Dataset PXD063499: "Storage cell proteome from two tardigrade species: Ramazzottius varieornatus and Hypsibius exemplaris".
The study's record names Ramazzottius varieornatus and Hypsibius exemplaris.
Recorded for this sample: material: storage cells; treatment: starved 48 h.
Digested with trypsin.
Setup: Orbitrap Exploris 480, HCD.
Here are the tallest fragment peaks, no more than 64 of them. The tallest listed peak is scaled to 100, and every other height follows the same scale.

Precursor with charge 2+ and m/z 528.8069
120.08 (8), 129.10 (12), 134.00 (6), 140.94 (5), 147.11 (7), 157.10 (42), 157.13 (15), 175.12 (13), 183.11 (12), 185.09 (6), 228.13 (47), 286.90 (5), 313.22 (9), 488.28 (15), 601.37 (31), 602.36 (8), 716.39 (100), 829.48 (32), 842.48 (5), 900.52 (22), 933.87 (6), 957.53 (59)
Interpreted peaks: [(175.12, "y1 +R"), (488.28, "y4 +EAL"), (601.37, "y5 +L"), (716.39, "y6 +D"), (829.48, "y7 +I"), (900.52, "y8 +A"), (957.53, "y9 +G"), (157.10, "b2 +VG"), (228.13, "b3 +A"), (129.10, "a2")]
Peptide matches:
1. VGAIDLEALR [99%]
Molecular formula: C46H81N13O15; Theoretical neutral mass: 1055.5975 Da; Share of listed intensity explained: 80%; Bond coverage: 7 of 9; From protein: Glycine cleavage system P protein (RvY_04736-1, A0A1D1UZB3); Protein positions: 728-737; Protein's organism: Ramazzottius varieornatus; Precursor neutral mass: 1055.599 Da; Residues the ladder does not order: E7-L9